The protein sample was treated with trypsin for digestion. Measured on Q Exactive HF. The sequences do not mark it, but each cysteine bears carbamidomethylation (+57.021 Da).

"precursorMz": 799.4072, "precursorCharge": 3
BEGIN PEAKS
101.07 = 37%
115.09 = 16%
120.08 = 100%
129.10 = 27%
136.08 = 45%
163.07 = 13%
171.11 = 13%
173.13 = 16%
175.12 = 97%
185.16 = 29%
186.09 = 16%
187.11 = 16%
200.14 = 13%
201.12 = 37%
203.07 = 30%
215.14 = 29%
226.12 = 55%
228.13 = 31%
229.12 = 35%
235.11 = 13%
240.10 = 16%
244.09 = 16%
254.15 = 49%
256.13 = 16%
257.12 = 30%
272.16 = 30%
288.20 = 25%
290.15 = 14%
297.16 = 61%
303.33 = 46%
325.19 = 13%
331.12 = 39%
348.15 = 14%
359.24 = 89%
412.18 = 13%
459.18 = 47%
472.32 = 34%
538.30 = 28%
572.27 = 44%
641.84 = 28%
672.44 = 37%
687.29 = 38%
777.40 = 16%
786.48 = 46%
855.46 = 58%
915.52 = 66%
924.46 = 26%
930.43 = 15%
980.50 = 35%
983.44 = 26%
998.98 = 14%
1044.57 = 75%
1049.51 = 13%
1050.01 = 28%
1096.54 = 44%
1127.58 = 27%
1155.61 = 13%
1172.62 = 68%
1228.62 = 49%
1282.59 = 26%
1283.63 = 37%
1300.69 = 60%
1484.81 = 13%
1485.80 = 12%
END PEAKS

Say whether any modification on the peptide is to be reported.
Nope.

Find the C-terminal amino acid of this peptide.
Arginine, symbol R.

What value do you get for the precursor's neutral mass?
Subtract 1.00728 from the m/z and multiply the result by 3: 2395.200 Da.

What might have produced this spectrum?
SDQQLDPQALQQEENSLIALR
Est. probability: 0.99

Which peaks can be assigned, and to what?
175.12 y1; 288.20 y2; 359.24 y3; 472.32 y4; 672.44 y6; 786.48 y7; 915.52 y8; 1044.57 y9; 1172.62 y10; 1300.69 y11; 1484.81 y13; 855.46 y15++; 203.07 b2; 331.12 b3; 459.18 b4; 572.27 b5; 687.29 b6; 983.44 b9; 1155.61 y10-NH3; 641.84 y11-H2O++; 173.13 internal-SL-CO; 201.12 internal-SL; 226.12 internal-PQ; 229.12 internal-LD; 244.09 internal-DQ; 257.12 internal-QQ; 297.16 internal-PQA; 412.18 internal-DPQA; 538.30 internal-PQALQ; 101.07 Q immonium

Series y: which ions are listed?
y1, y2, y3, y4, y6, y7, y8, y9, y10, y11, y13 and y15.